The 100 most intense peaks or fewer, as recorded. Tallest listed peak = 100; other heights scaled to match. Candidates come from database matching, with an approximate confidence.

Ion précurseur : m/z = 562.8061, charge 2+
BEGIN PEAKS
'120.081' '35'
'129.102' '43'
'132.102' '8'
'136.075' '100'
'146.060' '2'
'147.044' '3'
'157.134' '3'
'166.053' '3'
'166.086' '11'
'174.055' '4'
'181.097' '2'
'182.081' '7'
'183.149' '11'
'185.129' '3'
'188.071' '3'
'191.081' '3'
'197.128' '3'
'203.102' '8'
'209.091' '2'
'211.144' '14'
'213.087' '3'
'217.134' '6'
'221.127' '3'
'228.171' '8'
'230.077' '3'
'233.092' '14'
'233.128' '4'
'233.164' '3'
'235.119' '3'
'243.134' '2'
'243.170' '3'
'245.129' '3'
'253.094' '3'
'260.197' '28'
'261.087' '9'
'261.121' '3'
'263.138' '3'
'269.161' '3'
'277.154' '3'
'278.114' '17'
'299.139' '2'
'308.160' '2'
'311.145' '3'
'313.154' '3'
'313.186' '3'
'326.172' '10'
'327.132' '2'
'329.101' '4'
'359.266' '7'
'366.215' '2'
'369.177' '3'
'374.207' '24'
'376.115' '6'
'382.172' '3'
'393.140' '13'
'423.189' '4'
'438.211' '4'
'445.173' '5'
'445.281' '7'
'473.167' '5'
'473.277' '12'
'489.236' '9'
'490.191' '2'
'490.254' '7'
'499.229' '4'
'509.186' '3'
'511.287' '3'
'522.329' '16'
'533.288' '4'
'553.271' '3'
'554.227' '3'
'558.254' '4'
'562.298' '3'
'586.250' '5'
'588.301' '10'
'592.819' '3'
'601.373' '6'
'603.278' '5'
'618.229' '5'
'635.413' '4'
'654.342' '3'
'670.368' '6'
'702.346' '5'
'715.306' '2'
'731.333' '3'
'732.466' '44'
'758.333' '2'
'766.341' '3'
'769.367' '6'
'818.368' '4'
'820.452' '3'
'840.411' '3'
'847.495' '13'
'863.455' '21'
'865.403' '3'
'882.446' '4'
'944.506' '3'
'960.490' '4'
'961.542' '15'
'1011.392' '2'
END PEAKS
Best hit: YNDPIYVKL
Confidence: very high, 99%
Lower-ranked matches: none close
Modifications: none; Formula: C54H81N11O15; Calculated monoisotopic mass: 1123.5914 Da; Bonds covered: 8 of 8
Peak assignments:
* 132.102 = y1+
* 136.075 = Imm-Y
* 183.149 = int. PI-CO
* 211.144 = int. PI
* 213.087 = int. DP
* 228.171 = int. VK
* 230.077 = int. ND
* 243.170 = y2-NH3+
* 260.197 = y2+
* 261.087 = b2-NH3+
* 263.138 = int. YV
* 277.154 = int. IY
* 278.114 = b2+
* 326.172 = int. DPI
* 327.132 = int. NDP
* 359.266 = y3+
* 374.207 = int. PIY
* 376.115 = b3-NH3+
* 393.140 = b3+
* 473.167 = b4-NH3+
* 473.277 = int. PIYV
* 489.236 = int. DPIY
* 490.191 = b4+
* 522.329 = y4+
* 586.250 = b5-NH3+
* 601.373 = int. PIYVK
* 603.278 = b5+
* 635.413 = y5+
* 732.466 = y6+
* 766.341 = b6+
* 847.495 = y7+
* 865.403 = b7+
* 944.506 = y8-NH3+
* 961.542 = y8+

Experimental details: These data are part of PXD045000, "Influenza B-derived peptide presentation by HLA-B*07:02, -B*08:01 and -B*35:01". Species sampled: Homo sapiens. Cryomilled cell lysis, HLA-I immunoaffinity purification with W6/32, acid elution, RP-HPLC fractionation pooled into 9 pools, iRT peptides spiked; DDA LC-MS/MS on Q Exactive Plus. Conditions of this sample: strain: C1R.B*35:01; material: B-lymphoblastoid cells; genotype: transfected with HLA-B*35:01; treatment: uninfected; extract: HLA class I peptides immunopurified with W6/32 antibody; fraction: pool 4. These are peptides measured without any protease digest.